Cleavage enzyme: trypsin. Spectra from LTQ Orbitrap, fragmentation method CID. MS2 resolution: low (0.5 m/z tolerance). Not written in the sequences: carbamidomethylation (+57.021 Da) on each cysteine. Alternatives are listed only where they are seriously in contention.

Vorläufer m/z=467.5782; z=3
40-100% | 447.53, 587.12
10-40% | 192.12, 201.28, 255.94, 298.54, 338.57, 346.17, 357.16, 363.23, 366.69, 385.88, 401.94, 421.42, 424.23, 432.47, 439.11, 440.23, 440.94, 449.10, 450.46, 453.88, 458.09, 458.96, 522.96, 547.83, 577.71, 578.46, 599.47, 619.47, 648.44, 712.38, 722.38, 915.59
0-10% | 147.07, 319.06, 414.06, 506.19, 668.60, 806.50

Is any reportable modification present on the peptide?
Modifications to report: none.

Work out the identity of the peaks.
255.94 → y4++
401.94 → y6++ +EY
915.59 → y7 +I
522.96 → y8++ +E
587.12 → y9++ +Q
357.16 → b3 +DIQ
599.47 → b5 +EI
201.28 → a2

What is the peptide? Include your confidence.
DIQEIEYHVVR
Assignment confidence: probable

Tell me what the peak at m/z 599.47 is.
m/z 599.47 is identified as b5, representing the first 5 residues (DIQEI), charge 1+.

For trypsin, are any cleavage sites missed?
There are none.

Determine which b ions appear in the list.
b3 and b5.

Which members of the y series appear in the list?
y4, y6, y7, y8 and y9.